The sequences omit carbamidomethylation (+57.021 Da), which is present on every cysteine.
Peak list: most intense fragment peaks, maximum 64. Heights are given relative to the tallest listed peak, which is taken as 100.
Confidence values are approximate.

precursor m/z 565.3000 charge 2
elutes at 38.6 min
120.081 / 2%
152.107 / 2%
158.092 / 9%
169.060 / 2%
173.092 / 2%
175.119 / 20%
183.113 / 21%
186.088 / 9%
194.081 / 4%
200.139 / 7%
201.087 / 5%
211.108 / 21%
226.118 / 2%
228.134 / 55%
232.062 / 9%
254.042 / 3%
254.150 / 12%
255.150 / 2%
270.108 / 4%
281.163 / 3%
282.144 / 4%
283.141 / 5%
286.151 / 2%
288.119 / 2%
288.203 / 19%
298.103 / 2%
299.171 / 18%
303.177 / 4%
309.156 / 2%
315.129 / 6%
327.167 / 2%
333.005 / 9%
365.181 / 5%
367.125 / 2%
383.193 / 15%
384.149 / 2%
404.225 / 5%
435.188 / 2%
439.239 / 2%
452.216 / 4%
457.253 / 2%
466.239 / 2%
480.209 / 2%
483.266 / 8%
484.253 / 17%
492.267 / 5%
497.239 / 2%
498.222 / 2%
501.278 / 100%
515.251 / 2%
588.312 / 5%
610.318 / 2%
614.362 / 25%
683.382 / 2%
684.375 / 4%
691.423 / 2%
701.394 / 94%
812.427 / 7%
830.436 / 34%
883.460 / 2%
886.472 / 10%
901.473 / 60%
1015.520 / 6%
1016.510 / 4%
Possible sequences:
* LNAESLPTQR at M+1 (probable)
Molecular formula: C47H81N15O17; Calculated mass: 1127.5935 Da; Backbone bonds with an ion: 9 of 9; Protein: Exonuclease 3'-5' domain-containing protein 2 (EXD2, Q9NVH0); Protein positions: 510-519; Precursor neutral mass: 1128.585 Da (M+1 peak); Order taken from the database: none
Peak assignments: y1-NH3 158.092 | int(AE-CO) 173.092 | y1 175.119 | int(NA) 186.088 | a2 200.139 | int(AE) 201.087 | b2-NH3 211.108 | b2 228.134 | int(AES-H2O) 270.108 | b3-H2O 281.163 | b3-NH3 282.144 | y2-NH3 286.151 | int(AES) 288.119 | b3 299.171 | y2 303.177 | int(PTQ-H2O) 309.156 | int(NAE) 315.129 | int(PTQ) 327.167 | y3 404.225 | y4-H2O 483.266 | y4-NH3 484.253 | b5-H2O 497.239 | b5-NH3 498.222 | y4 501.278 | b5 515.251 | b6-H2O 610.318 | y5 614.362 | y6-H2O 683.382 | y6 701.394 | y7-H2O 812.427 | y7 830.436 | y8-H2O 883.460 | y8 901.473 | y9 1015.520

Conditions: organism=Homo sapiens. The spectra were recorded with HCD fragmentation.